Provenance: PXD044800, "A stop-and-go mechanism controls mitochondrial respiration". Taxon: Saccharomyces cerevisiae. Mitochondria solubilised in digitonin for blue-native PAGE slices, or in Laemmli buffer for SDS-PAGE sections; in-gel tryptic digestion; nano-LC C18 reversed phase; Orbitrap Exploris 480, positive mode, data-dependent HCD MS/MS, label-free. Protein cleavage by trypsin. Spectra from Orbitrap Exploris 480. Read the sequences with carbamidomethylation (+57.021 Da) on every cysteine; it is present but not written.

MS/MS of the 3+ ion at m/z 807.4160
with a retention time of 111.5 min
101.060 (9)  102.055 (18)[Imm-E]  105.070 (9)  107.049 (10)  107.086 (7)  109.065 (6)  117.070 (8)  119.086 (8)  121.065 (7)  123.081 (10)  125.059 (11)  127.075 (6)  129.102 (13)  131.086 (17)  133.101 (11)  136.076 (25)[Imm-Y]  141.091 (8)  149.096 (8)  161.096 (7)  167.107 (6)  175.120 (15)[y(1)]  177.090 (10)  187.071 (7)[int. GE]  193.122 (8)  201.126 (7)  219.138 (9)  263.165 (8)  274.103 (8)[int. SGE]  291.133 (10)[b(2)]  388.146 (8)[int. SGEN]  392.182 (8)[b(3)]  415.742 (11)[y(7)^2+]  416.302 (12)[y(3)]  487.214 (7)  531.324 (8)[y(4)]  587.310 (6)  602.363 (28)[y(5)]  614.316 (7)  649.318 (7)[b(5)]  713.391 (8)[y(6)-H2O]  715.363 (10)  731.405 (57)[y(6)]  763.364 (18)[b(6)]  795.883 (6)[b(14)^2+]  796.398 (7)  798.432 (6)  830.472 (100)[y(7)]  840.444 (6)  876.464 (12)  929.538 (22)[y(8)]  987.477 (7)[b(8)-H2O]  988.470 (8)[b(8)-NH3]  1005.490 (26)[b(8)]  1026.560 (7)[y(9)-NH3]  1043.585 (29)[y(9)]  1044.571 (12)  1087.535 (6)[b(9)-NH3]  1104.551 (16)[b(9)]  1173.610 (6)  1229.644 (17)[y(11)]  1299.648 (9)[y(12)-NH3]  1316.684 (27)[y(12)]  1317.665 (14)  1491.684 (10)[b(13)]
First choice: (fo)-VYTKENLEVSGENVVEADLKR (fairly high)
Chemical formula: C104H170N28O38; Monoisotopic mass: 2419.2231 Da; Precursor error: +1.3 ppm; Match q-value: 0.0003; From protein: Cytochrome b-c1 complex subunit 2, mitochondrial (QCR2, P07257); Position in protein: 179-199; Protein's organism: Saccharomyces cerevisiae; Order taken from the database: V1-Y2, K4-E5, L7-E8, G11-E12, L19-K20